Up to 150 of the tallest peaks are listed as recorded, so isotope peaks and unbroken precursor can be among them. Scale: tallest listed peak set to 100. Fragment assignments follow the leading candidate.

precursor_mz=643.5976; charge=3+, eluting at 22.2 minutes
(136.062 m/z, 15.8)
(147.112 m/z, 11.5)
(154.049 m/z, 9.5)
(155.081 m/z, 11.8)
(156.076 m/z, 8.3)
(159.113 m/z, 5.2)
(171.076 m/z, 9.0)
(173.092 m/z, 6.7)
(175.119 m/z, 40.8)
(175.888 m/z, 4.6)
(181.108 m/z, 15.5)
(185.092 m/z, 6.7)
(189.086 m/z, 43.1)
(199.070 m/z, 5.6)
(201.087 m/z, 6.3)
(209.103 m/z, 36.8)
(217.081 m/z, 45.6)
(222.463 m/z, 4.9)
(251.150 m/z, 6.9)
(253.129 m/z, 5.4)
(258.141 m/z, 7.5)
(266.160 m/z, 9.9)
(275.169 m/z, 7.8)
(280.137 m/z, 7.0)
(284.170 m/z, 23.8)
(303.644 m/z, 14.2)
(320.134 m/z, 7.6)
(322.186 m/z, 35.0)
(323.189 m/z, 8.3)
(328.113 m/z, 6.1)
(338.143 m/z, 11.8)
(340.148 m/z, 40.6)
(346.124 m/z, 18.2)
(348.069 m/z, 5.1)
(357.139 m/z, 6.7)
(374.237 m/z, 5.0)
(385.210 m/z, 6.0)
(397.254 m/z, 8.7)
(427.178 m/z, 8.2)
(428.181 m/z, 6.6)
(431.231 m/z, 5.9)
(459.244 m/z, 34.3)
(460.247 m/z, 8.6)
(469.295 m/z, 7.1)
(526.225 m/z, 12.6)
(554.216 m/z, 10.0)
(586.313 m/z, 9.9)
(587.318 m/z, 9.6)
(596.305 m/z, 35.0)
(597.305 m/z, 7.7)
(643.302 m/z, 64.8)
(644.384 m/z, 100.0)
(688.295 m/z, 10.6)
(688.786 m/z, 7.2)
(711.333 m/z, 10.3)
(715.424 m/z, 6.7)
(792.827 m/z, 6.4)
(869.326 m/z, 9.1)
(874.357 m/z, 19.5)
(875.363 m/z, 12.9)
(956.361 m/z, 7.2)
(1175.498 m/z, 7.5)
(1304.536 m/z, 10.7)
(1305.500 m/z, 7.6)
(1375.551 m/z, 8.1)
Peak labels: {"173.092": "int(EA-CO)", "175.119": "y(1)", "181.108": "int(AH-CO)", "189.086": "a(2)", "199.070": "b(2)-H2O", "201.087": "int(EA)", "209.103": "int(AH)", "217.081": "b(2)", "280.137": "int(AHA)", "320.134": "int(EAH-H2O)", "322.186": "y(2)", "323.189": "y(2) isotope", "328.113": "b(3)-H2O", "338.143": "int(EAH)", "346.124": "b(3)", "459.244": "y(3)", "460.247": "y(3) isotope", "526.225": "a(5)", "554.216": "b(5)", "596.305": "y(4)", "597.305": "y(4) isotope", "688.295": "y(11)²⁺", "711.333": "y(5)", "869.326": "b(8)", "874.357": "y(6)", "875.363": "y(6) isotope", "956.361": "b(9)", "1175.498": "y(9)", "1304.536": "y(10)", "1375.551": "y(11)"}
Interpretation: SEEAHAEDSVM(diox)DHHFR
Probability correct: 90%
PTMs: dioxidation on M11
Elemental formula: C78H113N25O31S
Theoretical neutral mass: 1927.7755 Da
Error: -2.3 ppm
Intensity explained: 51%
Bond coverage: 13 of 15
From protein: SERPINE1 mRNA-binding protein 1 (SERBP1, Q8NC51)
Position in protein: 330-345
Precursor neutral mass: 1927.771 Da
Order taken from the database: S1-E2, A4-H5

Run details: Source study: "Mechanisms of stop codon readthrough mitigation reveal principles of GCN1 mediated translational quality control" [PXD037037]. Species in the dataset: Caenorhabditis elegans and Homo sapiens. Protein cleavage by trypsin. MS instrument: Q Exactive HF | fragmentation: HCD.